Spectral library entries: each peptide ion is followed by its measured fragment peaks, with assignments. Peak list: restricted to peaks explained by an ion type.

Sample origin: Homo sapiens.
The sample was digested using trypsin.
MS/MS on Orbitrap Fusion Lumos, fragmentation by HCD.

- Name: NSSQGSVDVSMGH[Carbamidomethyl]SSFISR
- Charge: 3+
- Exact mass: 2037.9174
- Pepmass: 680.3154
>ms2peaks
174.087; I=22.1 [a2]
175.118; I=6.1 [y1]
184.071; I=4.9 [b2-H2O]
185.055; I=4.7 [b2-NH3]
187.107; I=4.8 [int SV]
202.082; I=37.0 [b2]
216.097; I=6.9 [int SQ]
262.150; I=5.2 [y2]
271.103; I=8.5 [b3-H2O]
273.119; I=4.5 [int SQG]
289.114; I=4.9 [b3]
302.134; I=4.8 [int SVD]
359.156; I=6.1 [int GSVD]
399.162; I=4.7 [b4-H2O]
474.238; I=6.4 [y8^2]
539.758; I=5.8 [y9^2]
583.274; I=20.0 [y10^2]
609.335; I=6.7 [y5]
613.288; I=3.6 [y17^3]
632.808; I=19.0 [y11^2]
674.309; I=10.5 [parent-H2O^3]
690.321; I=29.9 [y12^2]
696.367; I=15.8 [y6]
739.856; I=19.2 [y13^2]
783.371; I=23.3 [y14^2]
802.877; I=8.0 [y15-H2O^2]
811.882; I=100.0 [y15^2]
866.906; I=7.3 [y16-H2O^2]
867.400; I=32.0 [y16-NH3^2]
875.911; I=24.9 [y16^2]
890.447; I=10.5 [y7]
910.423; I=4.4 [y17-H2O^2]
910.920; I=6.5 [y17-NH3^2]
919.427; I=49.8 [y17^2]
947.468; I=24.6 [y8]
962.943; I=3.8 [y18^2]
1078.507; I=13.7 [y9]
1147.530; I=3.2 [y10-H2O]
1148.520; I=3.7 [y10-NH3]
1165.539; I=36.9 [y10]
1264.607; I=9.6 [y11]
1379.634; I=14.5 [y12]
Estimated confidence: 0.90